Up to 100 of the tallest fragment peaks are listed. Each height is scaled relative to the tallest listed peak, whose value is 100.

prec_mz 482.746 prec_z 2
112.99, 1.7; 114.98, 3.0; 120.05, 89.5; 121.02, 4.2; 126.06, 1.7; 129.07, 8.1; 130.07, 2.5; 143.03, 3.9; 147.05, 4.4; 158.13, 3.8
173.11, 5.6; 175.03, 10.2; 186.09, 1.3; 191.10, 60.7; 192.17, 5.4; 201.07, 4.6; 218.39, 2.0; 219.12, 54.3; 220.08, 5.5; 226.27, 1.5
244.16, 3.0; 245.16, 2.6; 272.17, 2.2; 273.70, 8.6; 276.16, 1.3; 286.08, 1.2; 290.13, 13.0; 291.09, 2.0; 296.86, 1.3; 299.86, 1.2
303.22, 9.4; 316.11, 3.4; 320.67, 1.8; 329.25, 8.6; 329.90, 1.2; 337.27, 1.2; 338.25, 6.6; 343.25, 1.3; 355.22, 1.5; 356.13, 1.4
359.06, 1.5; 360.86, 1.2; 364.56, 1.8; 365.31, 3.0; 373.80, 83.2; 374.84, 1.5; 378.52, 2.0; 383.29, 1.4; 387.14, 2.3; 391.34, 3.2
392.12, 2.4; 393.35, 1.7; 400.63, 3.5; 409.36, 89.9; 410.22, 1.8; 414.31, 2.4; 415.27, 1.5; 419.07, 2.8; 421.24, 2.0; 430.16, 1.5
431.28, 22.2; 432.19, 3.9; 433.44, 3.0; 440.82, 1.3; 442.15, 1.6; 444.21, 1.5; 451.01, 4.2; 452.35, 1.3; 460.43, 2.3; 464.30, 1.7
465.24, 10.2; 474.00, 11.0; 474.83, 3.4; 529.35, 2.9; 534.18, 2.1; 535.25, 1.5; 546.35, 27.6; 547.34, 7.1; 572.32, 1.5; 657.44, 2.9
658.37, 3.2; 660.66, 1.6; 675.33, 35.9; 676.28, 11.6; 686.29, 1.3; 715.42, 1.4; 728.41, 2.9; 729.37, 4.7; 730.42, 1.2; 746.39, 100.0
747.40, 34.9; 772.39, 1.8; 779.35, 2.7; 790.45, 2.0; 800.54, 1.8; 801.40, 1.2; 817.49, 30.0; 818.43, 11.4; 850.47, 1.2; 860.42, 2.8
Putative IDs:
1. FAAEDKQR: high
Molecular formula: C41H65N13O14
Bond coverage: 7 of 7
Protein: Chaperone protein DnaK (dnaK, B8I305)
Location: 493-500
Order not fixed by the main ion series: none
Interpreted peaks: 175.03: y1 | 303.22: y2 | 431.28: y3 | 546.35: y4 | 273.70: y4++ | 675.33: y5 | 338.25: y5++ | 746.39: y6 | 373.80: y6++ | 817.49: y7 | 409.36: y7++ | 219.12: b2 | 290.13: b3 | 534.18: b5 | 158.13: y1-NH3 | 414.31: y3-NH3 | 529.35: y4-NH3 | 657.44: y5-H2O | 658.37: y5-NH3 | 329.25: y5-H2O++ | 728.41: y6-H2O | 729.37: y6-NH3 | 201.07: b2-H2O | 272.17: b3-H2O | 191.10: a2 | 474.00: precursor-H2O++ | 432.19: y3 M+1 | 547.34: y4 M+1 | 676.28: y5 M+1 | 730.42: y6-NH3 M+1 | 747.40: y6 M+1 | 818.43: y7 M+1

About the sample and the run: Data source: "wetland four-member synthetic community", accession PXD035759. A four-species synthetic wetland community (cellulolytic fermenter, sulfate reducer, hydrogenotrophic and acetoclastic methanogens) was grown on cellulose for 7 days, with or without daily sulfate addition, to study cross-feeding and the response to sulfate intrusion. Recorded for this sample: organism: Ruminiclostridium cellulolyticum + Desulfovibrio vulgaris + Methanospirillum hungatei + Methanosaeta concilii; strain: H10 + Hildenborough + JF-1 + GP6; material: cells (quad-culture cell pellet); medium: modified VM medium with 10 g/L cellulose. Proteins were proteolysed with trypsin. The instrument was LTQ Orbitrap Elite, and the fragmentation method was HCD. Fragments were measured at unit resolution, so match them within 0.5 m/z.